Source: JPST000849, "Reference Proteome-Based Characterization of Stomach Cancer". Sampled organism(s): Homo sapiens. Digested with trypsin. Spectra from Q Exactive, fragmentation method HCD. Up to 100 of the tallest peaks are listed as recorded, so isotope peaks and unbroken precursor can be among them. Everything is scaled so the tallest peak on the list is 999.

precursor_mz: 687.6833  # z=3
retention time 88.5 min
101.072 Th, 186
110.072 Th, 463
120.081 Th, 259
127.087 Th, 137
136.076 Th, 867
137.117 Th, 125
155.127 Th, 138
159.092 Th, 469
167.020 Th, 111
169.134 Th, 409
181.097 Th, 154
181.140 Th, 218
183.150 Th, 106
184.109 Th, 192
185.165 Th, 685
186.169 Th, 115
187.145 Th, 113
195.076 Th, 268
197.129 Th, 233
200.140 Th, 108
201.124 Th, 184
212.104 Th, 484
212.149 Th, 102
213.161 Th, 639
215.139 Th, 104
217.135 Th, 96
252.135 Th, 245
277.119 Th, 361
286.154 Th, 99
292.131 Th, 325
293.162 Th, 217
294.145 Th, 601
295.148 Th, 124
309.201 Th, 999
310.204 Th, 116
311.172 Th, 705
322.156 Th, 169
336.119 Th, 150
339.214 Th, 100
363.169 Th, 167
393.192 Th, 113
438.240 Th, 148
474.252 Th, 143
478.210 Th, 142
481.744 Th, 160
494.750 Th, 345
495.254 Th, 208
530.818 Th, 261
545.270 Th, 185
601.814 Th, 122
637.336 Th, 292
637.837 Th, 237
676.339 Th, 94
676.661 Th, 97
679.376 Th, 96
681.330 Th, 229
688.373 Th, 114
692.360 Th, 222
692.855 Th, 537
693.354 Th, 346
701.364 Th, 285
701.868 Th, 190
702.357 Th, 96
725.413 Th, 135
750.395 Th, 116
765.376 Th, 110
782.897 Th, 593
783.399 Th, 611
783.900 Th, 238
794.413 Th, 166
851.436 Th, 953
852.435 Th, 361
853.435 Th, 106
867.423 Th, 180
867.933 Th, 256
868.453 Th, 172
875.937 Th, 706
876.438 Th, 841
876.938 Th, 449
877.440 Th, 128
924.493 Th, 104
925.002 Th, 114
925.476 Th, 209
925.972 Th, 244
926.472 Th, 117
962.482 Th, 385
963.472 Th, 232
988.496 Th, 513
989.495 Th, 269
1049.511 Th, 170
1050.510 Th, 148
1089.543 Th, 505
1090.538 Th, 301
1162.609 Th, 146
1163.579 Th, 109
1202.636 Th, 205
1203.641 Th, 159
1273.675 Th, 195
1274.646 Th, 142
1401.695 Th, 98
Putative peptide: NPVWYQALTHGLNEEQR[Label:13C(6)] - 0.99
Elemental formula: C85[13C]6H135N27O28
Theoretical neutral mass: 2060.0171 Da
Explained intensity: 71%
Protein match: Importin-7 (IPO7, O95373)
Observed mass: 2060.028 Da
Fragment matches: 101.072 imm. Q, 110.072 imm. H, 136.076 imm. Y, 159.092 imm. W, 169.134 internal PV-CO, 181.140 y1, 184.109 a2, 187.145 internal LT-CO, 195.076 b2-NH3, 197.129 internal PV, 212.104 b2, 215.139 internal LT, 286.154 internal VW, 292.131 internal YQ, 293.162 b3-H2O, 294.145 b3-NH3, 295.148 b3-NH3 M+1, 309.201 y2, 310.204 y2 M+1, 311.172 b3, 363.169 internal YQA, 438.240 y3, 478.210 internal WYQ, 494.750 y8 2+, 495.254 y8 2+ M+1, 545.270 y9 2+, 601.814 y10 2+, 637.336 y11 2+, 637.837 y11 2+ M+1, 681.330 y5, 692.360 y12-H2O 2+, 692.855 y12-NH3 2+, 693.354 y12-NH3 2+ M+1, 701.364 y12 2+, 701.868 y12 2+ M+1, 782.897 y13 2+, 783.399 y13 2+ M+1, 783.900 y13 2+ M+2, 794.413 y6, 851.436 y7, 852.435 y7 M+1, 853.435 y7 M+2, 867.423 y14-NH3 2+, 875.937 y14 2+, 876.438 y14 2+ M+1, 876.938 y14 2+ M+2, 877.440 y14 2+ M+3, 925.476 y15 2+, 925.972 y15 2+ M+1, 926.472 y15 2+ M+2, 988.496 y8, 989.495 y8 M+1, 1089.543 y9, 1090.538 y9 M+1, 1202.636 y10, 1203.641 y10 M+1, 1273.675 y11